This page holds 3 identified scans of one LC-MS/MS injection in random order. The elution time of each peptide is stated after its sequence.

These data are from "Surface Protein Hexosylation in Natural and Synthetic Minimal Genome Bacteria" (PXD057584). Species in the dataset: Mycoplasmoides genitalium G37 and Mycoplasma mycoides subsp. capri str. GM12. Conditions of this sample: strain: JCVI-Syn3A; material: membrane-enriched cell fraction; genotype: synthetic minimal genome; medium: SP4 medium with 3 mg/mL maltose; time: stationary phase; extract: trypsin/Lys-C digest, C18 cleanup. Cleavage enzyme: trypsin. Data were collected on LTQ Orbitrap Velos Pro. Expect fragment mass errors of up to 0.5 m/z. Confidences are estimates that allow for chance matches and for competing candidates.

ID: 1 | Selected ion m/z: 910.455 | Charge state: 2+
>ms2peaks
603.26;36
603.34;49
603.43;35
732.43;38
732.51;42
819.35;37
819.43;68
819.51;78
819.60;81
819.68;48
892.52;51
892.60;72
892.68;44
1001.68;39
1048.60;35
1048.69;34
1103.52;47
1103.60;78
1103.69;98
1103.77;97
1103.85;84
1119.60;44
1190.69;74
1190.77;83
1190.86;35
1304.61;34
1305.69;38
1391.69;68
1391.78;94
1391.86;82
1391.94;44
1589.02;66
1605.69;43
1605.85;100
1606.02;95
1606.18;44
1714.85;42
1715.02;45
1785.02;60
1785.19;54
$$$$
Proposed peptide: TITISNSGNLSEAEVER, very high
Assignments: y15 1605.85; y10 1103.69; y13 1391.78; y11 1190.77; y7 819.60; y5 603.34; y6 732.51; b10 1001.68; y12 1304.61
Recorded at 61.6 min

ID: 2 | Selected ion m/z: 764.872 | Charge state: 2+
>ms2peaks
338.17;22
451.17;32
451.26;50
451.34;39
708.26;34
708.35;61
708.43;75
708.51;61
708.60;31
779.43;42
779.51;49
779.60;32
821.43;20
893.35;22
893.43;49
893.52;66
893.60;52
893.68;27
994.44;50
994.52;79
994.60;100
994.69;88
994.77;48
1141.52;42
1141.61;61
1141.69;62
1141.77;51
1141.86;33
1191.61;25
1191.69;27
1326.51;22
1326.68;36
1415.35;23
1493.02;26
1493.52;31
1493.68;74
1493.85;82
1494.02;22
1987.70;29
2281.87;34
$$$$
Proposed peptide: SDGQFTNAGSIIYR, very high
Assignments: y9 994.60; y6 708.43; y8 893.52; y10 1141.69; y3 451.26; y7 779.51; y12 1326.68; b12 1191.69; y2 338.17; b8 821.43
Recorded at 64.4 min

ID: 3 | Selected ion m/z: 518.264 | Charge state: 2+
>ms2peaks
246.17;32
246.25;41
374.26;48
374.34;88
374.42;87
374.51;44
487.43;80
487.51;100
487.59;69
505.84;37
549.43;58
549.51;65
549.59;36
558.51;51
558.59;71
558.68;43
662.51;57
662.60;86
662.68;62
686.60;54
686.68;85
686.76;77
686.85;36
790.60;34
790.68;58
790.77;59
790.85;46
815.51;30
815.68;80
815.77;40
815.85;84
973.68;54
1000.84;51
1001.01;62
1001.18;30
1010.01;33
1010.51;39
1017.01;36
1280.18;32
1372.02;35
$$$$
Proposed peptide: GYEQALQAR, very high
Assignments: y4 487.51; y3 374.34; b6 662.60; y6 686.68; y7 815.85; y5 558.59; b5 549.51; b7 790.77; y2 246.25
Recorded at 41.3 min